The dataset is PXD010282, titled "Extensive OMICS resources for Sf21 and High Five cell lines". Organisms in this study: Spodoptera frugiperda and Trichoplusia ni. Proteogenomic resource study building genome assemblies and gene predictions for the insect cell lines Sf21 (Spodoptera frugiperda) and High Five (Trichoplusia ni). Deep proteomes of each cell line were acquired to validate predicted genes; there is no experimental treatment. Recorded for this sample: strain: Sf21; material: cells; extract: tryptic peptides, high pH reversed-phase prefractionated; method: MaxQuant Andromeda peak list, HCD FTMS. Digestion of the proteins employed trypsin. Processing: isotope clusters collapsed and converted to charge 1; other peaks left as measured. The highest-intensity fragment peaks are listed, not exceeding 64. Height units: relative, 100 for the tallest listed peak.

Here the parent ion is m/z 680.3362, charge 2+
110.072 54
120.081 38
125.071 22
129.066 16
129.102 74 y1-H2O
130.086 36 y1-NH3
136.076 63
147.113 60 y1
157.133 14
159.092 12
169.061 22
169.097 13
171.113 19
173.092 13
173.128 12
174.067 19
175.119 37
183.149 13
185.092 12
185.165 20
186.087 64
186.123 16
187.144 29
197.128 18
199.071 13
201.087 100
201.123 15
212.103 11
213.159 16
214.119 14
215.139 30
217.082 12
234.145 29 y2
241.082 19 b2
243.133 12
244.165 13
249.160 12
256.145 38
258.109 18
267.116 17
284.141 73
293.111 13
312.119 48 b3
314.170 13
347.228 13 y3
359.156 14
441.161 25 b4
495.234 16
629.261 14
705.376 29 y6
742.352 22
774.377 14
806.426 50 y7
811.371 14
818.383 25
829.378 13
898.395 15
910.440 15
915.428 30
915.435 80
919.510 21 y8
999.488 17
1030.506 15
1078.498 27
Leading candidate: [-17.0265]-QEAELTTEQISK
Chance of being right: 0.99
PTMs: cyclisation to pyroglutamate on the N-terminus | Elemental formula: C57H94N14O24 | Theoretical neutral mass: 1358.6565 Da | Mass error: +1.0 ppm | Residues the ladder does not order: Q1-E2, T7-Q9